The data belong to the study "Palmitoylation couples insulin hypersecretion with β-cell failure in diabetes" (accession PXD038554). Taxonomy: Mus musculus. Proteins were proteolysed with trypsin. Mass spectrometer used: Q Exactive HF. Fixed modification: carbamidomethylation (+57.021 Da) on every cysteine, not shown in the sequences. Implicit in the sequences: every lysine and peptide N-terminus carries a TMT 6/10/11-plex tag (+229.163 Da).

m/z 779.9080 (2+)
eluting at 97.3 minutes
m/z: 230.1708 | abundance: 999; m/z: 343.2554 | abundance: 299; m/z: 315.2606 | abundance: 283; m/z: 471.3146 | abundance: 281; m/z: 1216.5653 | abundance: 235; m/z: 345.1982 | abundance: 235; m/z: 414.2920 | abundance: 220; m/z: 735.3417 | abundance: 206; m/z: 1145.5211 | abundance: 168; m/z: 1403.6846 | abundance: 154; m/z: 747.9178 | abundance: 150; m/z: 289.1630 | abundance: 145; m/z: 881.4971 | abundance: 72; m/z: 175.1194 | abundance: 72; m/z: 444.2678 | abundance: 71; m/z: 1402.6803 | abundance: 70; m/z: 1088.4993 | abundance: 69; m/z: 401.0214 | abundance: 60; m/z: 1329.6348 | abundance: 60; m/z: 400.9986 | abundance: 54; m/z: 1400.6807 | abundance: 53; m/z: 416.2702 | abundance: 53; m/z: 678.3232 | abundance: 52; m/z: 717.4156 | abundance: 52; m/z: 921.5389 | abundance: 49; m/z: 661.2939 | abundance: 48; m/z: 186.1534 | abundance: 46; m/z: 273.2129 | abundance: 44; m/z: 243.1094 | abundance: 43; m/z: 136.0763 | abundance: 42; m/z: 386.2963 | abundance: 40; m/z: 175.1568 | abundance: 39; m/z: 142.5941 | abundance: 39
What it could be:
#1 IAGPPDTPYEGGR | almost certain
PTMs: only the fixed ones
Formula: C66[13C]4H108N17[15N]O22
Error: +1.6 ppm
Bond coverage: 6 of 12
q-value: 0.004
Source protein: Ubiquitin-conjugating enzyme E2 K (Ube2k, P61087)
Protein positions: 43-55
Protein's organism: Mus musculus
Precursor neutral mass: 1557.801 Da
Cleavage: one end was not made by the enzyme
Stretches of unproven order: P4-T7, P8-E10
Fragment ions: 230.1708 (tag ion), 343.2554 (b(1)), 315.2606 (a(1)), 471.3146 (b(3)), 1216.5653 (y(12)), 414.2920 (b(2)), 1145.5211 (y(11)), 289.1630 (y(3)), 881.4971 (b(7)), 175.1194 (y(1)), 1088.4993 (y(10)), 678.3232 (y(6)), 661.2939 (y(6)-NH3), 136.0763 (Y immonium), 386.2963 (a(2))